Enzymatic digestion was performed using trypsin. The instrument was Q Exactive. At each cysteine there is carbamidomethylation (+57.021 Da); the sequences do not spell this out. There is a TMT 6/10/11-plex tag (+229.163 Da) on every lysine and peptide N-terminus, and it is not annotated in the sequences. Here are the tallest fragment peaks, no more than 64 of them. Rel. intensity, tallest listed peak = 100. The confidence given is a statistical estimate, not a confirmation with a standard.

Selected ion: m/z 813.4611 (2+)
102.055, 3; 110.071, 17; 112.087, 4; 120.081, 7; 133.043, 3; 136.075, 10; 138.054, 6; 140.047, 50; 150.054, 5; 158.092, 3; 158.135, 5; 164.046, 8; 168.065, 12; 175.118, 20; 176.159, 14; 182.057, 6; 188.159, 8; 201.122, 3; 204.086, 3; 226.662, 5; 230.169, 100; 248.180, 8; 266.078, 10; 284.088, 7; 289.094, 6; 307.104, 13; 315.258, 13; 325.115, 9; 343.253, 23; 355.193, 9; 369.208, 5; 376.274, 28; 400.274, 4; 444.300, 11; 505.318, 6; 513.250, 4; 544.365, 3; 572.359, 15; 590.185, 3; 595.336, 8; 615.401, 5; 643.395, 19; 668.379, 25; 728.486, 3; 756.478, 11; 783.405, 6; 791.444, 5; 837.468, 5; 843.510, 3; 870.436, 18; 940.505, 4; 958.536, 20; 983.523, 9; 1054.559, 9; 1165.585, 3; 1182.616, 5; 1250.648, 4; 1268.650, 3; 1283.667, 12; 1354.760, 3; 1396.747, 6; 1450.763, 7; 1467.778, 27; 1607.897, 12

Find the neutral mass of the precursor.
With 1.00728 as the proton mass, (m/z − 1.00728) × 2 = 1624.908 Da.

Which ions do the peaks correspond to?
mz,ion
376.27,y1
505.32,y2
668.38,y3
783.41,y4
870.44,y5
983.52,y6
1054.56,y7
1182.62,y8
1283.67,y9
343.25,b1
444.30,b2
572.36,b3
643.40,b4
756.48,b5
843.51,b6
958.54,b7
1250.65,b9
1165.59,y8-17
315.26,a1
544.37,a3
615.40,a4
728.49,a5
102.06,immonium E
136.08,immonium Y
230.17,tag ion

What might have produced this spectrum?
LTQAISDYEK
Certainty: 99%

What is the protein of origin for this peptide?
Metalloendopeptidase (NEMVEDRAFT_v1g63052, A7S1T1), residues 35 to 44; number of other genes with the same peptide: 1.

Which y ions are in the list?
y1, y2, y3, y4, y5, y6, y7, y8 and y9.

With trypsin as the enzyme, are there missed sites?
It has none.

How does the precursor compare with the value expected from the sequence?
The computed m/z is 813.4612; the error is therefore -0.1 ppm.